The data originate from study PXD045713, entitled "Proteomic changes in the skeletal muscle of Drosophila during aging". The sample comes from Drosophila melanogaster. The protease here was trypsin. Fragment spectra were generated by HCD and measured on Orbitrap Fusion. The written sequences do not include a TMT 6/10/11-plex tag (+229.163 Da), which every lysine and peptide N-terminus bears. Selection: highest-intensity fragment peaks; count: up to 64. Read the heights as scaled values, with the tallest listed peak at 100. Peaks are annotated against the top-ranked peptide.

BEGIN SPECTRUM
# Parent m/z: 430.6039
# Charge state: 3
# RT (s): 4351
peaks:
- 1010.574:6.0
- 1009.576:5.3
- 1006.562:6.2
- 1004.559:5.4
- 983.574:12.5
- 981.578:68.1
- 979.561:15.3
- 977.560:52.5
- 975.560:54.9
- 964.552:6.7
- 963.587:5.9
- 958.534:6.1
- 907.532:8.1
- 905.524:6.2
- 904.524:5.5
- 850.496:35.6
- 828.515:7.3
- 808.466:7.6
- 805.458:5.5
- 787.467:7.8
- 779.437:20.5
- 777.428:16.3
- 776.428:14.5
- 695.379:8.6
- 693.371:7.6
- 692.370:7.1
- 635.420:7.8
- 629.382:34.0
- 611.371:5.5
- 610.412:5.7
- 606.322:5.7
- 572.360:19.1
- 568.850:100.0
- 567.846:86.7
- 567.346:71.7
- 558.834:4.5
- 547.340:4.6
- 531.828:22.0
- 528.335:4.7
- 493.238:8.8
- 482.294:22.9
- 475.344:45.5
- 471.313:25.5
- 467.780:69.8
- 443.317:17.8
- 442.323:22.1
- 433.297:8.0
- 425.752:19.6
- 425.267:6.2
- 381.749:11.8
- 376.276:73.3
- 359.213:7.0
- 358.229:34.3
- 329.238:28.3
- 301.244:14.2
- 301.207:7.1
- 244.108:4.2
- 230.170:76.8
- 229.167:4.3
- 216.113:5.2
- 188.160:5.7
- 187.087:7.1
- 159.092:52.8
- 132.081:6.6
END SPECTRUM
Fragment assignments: y1 (376.276), y2 (475.344), b1 (301.207), b2 (358.229), b3 (471.313), b4 (572.360), b5 (629.382), b5-H2O (611.371), a3 (443.317), W immonium (159.092), whole tag (230.170)
Proposed peptide: AGITGWVK (firm, 99%)
Modifications: only the fixed ones | Formula: C55[13C]8H102N12[15N]2O14 | Precursor error: -0.8 ppm | Backbone bonds with an ion: 7 of 7 | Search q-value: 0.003 | Protein match: acylphosphatase (BcDNA:RH62365, Q9VMR9) | Protein positions: 36-43 | Taxon: Drosophila melanogaster